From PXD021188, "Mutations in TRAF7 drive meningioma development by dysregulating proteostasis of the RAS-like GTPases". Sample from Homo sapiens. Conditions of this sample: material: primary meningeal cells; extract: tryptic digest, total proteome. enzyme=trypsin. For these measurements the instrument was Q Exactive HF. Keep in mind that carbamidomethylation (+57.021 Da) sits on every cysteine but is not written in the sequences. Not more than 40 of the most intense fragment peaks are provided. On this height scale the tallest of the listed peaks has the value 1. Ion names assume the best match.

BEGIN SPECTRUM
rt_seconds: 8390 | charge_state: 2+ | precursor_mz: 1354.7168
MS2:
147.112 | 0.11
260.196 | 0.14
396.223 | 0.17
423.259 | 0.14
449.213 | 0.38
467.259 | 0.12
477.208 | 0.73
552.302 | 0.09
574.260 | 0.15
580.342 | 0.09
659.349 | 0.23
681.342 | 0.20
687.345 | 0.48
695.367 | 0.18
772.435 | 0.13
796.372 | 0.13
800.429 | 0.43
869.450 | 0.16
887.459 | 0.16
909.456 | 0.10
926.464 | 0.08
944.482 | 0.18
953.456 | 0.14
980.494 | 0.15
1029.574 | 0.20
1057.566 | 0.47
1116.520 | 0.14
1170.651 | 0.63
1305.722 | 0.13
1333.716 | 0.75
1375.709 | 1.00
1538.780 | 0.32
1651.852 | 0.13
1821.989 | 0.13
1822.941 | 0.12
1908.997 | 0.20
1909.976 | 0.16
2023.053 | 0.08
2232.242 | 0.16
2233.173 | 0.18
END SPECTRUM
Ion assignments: y1 +K (147.112); y2 +L (260.196); y3 +Y (423.259); y4 +E (552.302); y5 +E (681.342); y6 +D (796.372); y7 +L (909.456); y8 +A (980.494); y12 (1375.709); y13 +Y (1538.780); y14 +L (1651.852); y17 +SGL (1908.997); b4 (477.208); b5 +P (574.260); b6 +L (687.345); b7 +L (800.429); b8 +S (887.459); b9 +G (944.482); b10 +L (1057.566); b11 +L (1170.651); b12 +Y (1333.716); b8-H2O (869.450); b9-H2O (926.464); a4 (449.213); a6 (659.349); a7 (772.435); a10 (1029.574); a12 (1305.722); internal PGLQ (396.223); internal PGLQA (467.259); internal PGLQAL (580.342)
Interpretation: [Gln->pyro-Glu]-QVEHPLLSGLLYPGLQALDEEYLK
Conf.: 99%
Theoretical neutral mass: 2707.4109 Da | Error: +3.0 ppm | Species: Homo sapiens | Precursor neutral mass: 2707.419 Da